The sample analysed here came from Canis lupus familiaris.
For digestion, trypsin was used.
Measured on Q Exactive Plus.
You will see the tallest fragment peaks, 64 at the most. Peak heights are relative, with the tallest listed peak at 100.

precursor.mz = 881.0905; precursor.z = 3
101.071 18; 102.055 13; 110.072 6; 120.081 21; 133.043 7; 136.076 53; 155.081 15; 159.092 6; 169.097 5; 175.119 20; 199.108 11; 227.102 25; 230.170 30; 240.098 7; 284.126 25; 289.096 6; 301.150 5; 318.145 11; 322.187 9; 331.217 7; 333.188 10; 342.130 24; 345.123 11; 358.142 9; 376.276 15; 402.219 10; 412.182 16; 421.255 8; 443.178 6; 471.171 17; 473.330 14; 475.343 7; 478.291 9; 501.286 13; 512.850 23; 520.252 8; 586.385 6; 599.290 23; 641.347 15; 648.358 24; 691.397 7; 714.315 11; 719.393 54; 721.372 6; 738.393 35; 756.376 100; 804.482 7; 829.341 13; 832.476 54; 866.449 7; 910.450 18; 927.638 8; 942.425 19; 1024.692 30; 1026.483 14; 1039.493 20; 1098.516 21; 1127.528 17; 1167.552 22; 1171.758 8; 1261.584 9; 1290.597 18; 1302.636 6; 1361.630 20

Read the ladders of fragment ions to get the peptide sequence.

A neutral mass of 2640.250 Da follows from the precursor at m/z 881.0905 with charge 3+.

The y-ion series, read from the C-terminus, with a start of 19.018 (water plus a proton):
y1 175.119: +156.101 = R
y2 322.187: +147.068 = F
y3 421.255: +99.068 = V
y ion 738.393: +317.138 = a gap that could be M + W
y ion 866.449: +128.056 = Q
y ion 1026.483: +160.034 = C(+57.02)
y ion 1127.528: +101.045 = T
y ion 1290.597: +163.069 = Y
y ion 1361.630: +71.033 = A
What is left from the last y ion to MH+: 1279.63 = an open gap

b series, read from the N-terminus, beginning at a proton (1.007):
b1 331.217: +330.210 = T with the terminal +229.16
b3 641.347: +310.130 = a gap that could be F + Y
b4 756.376: +115.029 = D
b6 910.450: +154.074 = a gap that could be G + P
b7 1039.493: +129.043 = E
b8 1167.552: +128.059 = Q

From b 1167.552, y 1361.630 and the neutral mass: 113.08 = L/I

Partial sequence: (+229.16)-T<gap 310.130>D<gap 154.074>EQLAYTC(+57.02)Q<gap 317.138>VFR. Read L as L or I.

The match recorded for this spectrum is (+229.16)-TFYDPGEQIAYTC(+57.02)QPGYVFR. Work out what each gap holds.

310.130 = FY (calculated 310.132)
154.074 = PG (calculated 154.074)
317.138 = PGY (calculated 317.138)
Its calculated mass is 2640.252 Da, and the precursor gives 2640.250.

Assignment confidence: confident
What each peak is:
- imm Q, 101.07
- imm E, 102.06
- imm F, 120.08
- imm C(cam), 133.04
- imm Y, 136.08
- y1, 175.12
- intact tag, 230.17
- int PGE, 284.13
- int PGY, 318.15
- y2, 322.19
- b1, 331.22
- int PGEQ, 412.18
- y3, 421.26
- b3, 641.35
- y6-NH3, 721.37
- y6, 738.39
- b4, 756.38
- y7, 866.45
- b6, 910.45
- y8, 1026.48
- b7, 1039.49
- y9, 1127.53
- b8, 1167.55
- y10, 1290.60
- y11, 1361.63